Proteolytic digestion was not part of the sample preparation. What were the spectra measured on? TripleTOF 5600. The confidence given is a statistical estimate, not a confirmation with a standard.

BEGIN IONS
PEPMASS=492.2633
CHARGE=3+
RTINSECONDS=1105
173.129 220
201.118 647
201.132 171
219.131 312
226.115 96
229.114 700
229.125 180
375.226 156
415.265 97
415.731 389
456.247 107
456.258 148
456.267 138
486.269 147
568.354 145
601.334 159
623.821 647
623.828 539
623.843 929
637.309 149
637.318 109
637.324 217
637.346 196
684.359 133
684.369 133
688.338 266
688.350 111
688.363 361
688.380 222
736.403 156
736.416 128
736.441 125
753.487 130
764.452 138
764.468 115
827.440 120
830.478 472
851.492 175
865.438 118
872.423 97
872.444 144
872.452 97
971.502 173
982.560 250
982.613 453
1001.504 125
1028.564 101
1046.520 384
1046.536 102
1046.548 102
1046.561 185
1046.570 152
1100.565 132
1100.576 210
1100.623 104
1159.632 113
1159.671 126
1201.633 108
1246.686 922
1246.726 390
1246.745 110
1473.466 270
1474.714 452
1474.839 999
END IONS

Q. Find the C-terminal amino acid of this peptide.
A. The residue is lysine (K).

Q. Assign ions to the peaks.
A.
201.118	a2
229.114	b2
375.226	y3
415.731	y7^2
456.258	internal DIRA
486.269	precursor-H2O^3
623.843	y11^2
688.363	y12^2
830.478	y7
1028.564	y9-H2O
1046.548	y9
1100.565	b10
1159.632	y10
1246.686	y11

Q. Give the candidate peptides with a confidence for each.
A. VESITDIRADIDK
Confidence: near certain